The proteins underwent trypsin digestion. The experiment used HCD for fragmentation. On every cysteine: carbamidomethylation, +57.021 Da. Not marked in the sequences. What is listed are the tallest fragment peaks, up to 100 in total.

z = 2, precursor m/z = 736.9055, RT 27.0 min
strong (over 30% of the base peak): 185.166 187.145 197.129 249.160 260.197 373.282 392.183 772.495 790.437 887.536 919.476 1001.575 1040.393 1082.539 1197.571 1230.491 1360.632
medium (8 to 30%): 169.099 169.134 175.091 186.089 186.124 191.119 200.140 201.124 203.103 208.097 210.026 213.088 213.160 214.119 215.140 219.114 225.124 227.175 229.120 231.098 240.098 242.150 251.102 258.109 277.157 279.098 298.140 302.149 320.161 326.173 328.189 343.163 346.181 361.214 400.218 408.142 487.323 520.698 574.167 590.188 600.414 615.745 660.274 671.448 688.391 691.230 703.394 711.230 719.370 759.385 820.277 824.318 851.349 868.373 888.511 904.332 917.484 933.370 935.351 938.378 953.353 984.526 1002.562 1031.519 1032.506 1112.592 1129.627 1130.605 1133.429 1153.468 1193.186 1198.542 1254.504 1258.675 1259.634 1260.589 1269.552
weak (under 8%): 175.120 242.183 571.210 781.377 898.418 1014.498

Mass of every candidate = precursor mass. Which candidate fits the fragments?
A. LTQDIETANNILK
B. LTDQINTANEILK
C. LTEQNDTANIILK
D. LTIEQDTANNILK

LTEQNDTANIILK, listed as C. Compare the matched b and y ions: 6 for A, 4 for B, 10 for C and 5 for D.

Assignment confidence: 99%
Annotation: {"1001.575": "y9", "260.197": "y2", "187.145": "a2", "772.495": "y7", "373.282": "y3", "197.129": "b2-H2O", "887.536": "y8", "215.140": "b2", "1129.627": "y10", "671.448": "y6", "326.173": "b3-H2O", "1112.592": "y10-NH3", "1258.675": "y11", "600.414": "y5", "984.526": "y9-NH3", "400.218": "TANI internal"}
Further peaks fit a co-eluting peptide: IYDYESSENLIK [z=2] - b2 277.157, b3 392.183, y4 487.323, y7 790.437, y8 919.476, y9 1082.539, y10 1197.571, y11 1360.632